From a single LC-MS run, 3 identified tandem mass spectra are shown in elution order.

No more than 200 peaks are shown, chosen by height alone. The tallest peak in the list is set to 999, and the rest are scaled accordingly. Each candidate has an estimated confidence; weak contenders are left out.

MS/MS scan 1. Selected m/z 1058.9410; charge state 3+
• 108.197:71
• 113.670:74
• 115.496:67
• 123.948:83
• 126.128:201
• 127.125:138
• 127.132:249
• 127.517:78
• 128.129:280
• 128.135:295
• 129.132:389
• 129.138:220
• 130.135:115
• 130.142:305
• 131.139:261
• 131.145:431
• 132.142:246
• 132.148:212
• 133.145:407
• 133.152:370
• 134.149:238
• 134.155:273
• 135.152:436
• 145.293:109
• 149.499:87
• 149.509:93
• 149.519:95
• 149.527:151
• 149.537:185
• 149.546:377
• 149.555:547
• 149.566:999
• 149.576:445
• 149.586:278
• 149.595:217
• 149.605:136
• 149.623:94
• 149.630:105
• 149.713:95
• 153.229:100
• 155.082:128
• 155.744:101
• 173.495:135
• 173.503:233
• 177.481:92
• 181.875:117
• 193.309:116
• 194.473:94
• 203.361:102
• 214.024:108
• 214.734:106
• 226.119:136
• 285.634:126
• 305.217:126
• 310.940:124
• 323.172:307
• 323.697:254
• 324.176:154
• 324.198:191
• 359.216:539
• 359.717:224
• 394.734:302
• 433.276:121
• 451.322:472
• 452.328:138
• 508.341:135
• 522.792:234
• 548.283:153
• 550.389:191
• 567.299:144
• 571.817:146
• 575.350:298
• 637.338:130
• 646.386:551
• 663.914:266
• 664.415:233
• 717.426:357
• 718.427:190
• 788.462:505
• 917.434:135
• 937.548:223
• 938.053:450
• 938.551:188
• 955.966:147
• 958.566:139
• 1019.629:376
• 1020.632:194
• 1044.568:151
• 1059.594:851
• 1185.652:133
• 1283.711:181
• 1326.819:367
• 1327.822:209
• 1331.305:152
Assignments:
y1+ +K[+304.2071]	451.322
y2+ +V	550.389
y7+	1019.629
y10+ +PPL	1326.819
y10++	663.914
y17++	937.548
b2+ +[+304.2071]-GA	433.276
b4+ +AA	575.350
b5+ +A	646.386
b6+ +A	717.426
b7+ +A	788.462
b13-H2O+	1283.711
internal PGA	226.119
internal PPGA	323.172
internal PLPGMA	567.299
tag ion	305.217
tag reporter	126.128
tag reporter	127.125
tag reporter	127.132
tag reporter	128.129
tag reporter	128.135
tag reporter	129.132
tag reporter	129.138
tag reporter	130.135
tag reporter	130.142
tag reporter	131.139
tag reporter	131.145
tag reporter	132.142
tag reporter	132.148
tag reporter	133.145
tag reporter	133.152
tag reporter	134.149
tag reporter	134.155
tag reporter	135.152
internal PPGA isotope	324.176
y1+ isotope	452.328
y10++ isotope	664.415
b6+ isotope	718.427
y17++ isotope	938.053
y17++ 2nd isotope	938.551
y7+ isotope	1020.632
y10+ isotope	1327.822
Peptide: [+304.2071]-GAAAAAAGQAGTVPPGAPGAPPLPGMAIVK[+304.2071]
Assignment confidence: 0.90
Precursor error: +4.1 ppm
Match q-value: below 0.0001
Taxon: Mus musculus
Measured neutral mass: 3173.801 Da
Residues the ladder does not order: G1-A2, G8-V13, P14-A20, P21-L23, P24-I28

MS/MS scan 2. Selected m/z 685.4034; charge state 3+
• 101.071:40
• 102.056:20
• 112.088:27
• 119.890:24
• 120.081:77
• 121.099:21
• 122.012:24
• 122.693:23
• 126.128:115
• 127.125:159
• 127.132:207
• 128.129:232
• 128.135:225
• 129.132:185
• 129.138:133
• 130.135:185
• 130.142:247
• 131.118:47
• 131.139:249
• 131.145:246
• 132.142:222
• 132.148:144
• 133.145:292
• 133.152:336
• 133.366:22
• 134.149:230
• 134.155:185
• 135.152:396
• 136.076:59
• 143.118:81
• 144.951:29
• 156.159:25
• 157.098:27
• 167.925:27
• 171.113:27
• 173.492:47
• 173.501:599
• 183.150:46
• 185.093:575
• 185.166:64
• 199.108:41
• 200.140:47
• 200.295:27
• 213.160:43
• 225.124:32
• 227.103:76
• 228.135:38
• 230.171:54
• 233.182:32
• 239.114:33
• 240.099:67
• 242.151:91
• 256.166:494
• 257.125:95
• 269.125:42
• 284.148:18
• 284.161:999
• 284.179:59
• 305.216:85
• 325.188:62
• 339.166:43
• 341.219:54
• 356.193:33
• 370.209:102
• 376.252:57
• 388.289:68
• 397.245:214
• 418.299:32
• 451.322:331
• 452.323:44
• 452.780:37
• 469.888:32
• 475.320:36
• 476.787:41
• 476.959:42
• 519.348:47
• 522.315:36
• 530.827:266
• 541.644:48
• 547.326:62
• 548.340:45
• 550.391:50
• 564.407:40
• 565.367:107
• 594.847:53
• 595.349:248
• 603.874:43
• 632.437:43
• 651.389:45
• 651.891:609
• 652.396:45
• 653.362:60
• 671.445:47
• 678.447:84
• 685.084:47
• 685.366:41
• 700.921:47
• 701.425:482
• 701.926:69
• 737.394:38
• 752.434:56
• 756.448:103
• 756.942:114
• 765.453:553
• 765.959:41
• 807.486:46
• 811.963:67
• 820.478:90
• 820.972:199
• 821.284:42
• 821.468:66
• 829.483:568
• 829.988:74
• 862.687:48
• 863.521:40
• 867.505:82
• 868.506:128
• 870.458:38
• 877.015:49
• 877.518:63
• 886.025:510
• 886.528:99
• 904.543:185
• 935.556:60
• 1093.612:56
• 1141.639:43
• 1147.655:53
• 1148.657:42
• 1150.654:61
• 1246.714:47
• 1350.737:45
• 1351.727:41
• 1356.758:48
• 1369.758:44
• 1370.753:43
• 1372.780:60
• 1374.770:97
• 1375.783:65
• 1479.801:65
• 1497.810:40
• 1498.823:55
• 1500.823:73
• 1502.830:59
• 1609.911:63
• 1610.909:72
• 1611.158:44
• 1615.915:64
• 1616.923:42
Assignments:
y1+ +K[+304.2071]	451.322
y2+ +N	565.367
y3+ +L	678.447
y4+ +E	807.486
y5+ +P	904.543
y5++	452.780
y6++ +R	530.827
y7++ +E	595.349
y8++ +L	651.891
y9++ +V	701.425
y10++ +Q	765.453
y11++ +Q	829.483
y12++ +L	886.025
y13++ +V	935.556
b2+ +[+42.0106]-AA	185.093
b3+ +V	284.161
b4+ +L	397.245
b6+ +QQ	653.362
b7+ +V	752.434
b10+ +LER	1150.654
y2-NH3+	548.340
y6-NH3++	522.315
y10-H2O++	756.448
y10-NH3++	756.942
y11-H2O++	820.478
y11-NH3++	820.972
y12-H2O++	877.015
y12-NH3++	877.518
a2+	157.098
a3+	256.166
internal AV-CO	143.118
internal AV	171.113
internal VL-CO	185.166
internal PE-CO	199.108
internal QV-CO	200.140
internal VL	213.160
internal PE	227.103
internal QV	228.135
internal LQ	242.151
internal QQ	257.125
internal VLQ	341.219
internal QQV	356.193
internal LQQ	370.209
imm Q	101.071
imm E	102.056
imm R-NH3	112.088
tag ion	305.216
tag reporter	126.128
tag reporter	127.125
tag reporter	127.132
tag reporter	128.129
tag reporter	128.135
tag reporter	129.132
tag reporter	129.138
tag reporter	130.135
tag reporter	130.142
tag reporter	131.139
tag reporter	131.145
tag reporter	132.142
tag reporter	132.148
tag reporter	133.145
tag reporter	133.152
tag reporter	134.149
tag reporter	134.155
tag reporter	135.152
y1+ isotope	452.323
y8++ isotope	652.396
y9++ isotope	701.926
y10++ isotope	765.959
y11-NH3++ isotope	821.468
y11++ isotope	829.988
y12++ isotope	886.528
Peptide: [+42.0106]-AAVLQQVLERPELNK[+304.2071]
Assignment confidence: 0.99
Precursor error: +1.3 ppm
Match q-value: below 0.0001
Taxon: Mus musculus
Measured neutral mass: 2053.188 Da
Residues the ladder does not order: A1-A2

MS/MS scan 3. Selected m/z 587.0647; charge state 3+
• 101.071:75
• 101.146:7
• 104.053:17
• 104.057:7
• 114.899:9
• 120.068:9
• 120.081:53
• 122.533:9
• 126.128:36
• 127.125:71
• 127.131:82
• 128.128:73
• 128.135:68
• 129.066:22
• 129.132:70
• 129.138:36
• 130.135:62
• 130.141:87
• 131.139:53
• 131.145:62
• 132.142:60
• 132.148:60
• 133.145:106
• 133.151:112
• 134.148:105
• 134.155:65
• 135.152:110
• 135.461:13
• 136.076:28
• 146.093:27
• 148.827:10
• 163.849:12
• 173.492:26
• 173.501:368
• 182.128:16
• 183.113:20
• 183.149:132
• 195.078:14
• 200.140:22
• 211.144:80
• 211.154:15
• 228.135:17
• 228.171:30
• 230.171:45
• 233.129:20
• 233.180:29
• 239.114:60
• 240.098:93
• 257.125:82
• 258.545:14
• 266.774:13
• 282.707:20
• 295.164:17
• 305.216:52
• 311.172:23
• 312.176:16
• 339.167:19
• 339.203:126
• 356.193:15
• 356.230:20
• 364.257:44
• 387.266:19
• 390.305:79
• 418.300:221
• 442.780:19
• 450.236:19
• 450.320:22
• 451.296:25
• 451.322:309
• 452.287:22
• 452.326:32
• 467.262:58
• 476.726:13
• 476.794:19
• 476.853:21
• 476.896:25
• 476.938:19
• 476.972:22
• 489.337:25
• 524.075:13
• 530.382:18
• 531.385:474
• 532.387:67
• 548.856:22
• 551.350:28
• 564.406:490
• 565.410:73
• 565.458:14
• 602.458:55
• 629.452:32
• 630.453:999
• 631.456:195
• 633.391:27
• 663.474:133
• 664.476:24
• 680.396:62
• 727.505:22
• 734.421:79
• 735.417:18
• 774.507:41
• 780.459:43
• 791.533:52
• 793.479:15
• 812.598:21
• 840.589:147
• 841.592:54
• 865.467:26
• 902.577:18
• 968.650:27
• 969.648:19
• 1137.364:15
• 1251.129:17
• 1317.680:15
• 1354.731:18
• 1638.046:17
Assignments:
y1+ +K[+304.2071]	451.322
y2+ +L	564.406
y2++	282.707
y3+ +V	663.474
y4+ +Q	791.533
b1+ +[+304.2071]-I	418.300
b2+ +L	531.385
b3+ +V	630.453
b4+ +P	727.505
b5+ +I	840.589
b6+ +Q	968.650
y4-NH3+	774.507
a1+	390.305
a3+	602.458
a5+	812.598
internal PI-CO	183.149
internal QV-CO	200.140
internal PI	211.144
internal QV	228.135
internal QQ	257.125
internal PIQ	339.203
internal QQV	356.193
internal PIQQ	467.262
imm Q	101.071
tag ion	305.216
tag reporter	126.128
tag reporter	127.125
tag reporter	127.131
tag reporter	128.128
tag reporter	128.135
tag reporter	129.132
tag reporter	129.138
tag reporter	130.135
tag reporter	130.141
tag reporter	131.139
tag reporter	131.145
tag reporter	132.142
tag reporter	132.148
tag reporter	133.145
tag reporter	133.151
tag reporter	134.148
tag reporter	134.155
tag reporter	135.152
y1+ isotope	452.326
b2+ isotope	532.387
y2+ isotope	565.410
b3+ isotope	631.456
y3+ isotope	664.476
b5+ isotope	841.592
b6+ isotope	969.648
Peptide: [+304.2071]-ILVPIQQVLK[+304.2071]
Assignment confidence: 0.99
Precursor error: +5.4 ppm
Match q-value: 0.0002
Taxon: Mus musculus
Measured neutral mass: 1758.172 Da
Residues the ladder does not order: none

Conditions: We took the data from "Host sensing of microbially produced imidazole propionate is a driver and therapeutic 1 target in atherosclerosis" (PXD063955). Taxonomy: Mus musculus. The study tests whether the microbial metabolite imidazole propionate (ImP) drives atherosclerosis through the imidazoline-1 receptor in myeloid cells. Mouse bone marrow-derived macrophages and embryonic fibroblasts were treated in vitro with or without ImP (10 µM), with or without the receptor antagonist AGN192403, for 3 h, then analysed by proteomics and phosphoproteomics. Cells lysed in 2% SDS/TCEP buffer with protease and phosphatase inhibitors, boiled, clarified; protein digested and analysed by LC-MS/MS on an Orbitrap Fusion, likely isobaric-labelled multiplexes with peptide fractions. The digestion used trypsin. The peptide ions were fragmented by HCD; the mass spectrometer was Orbitrap Fusion.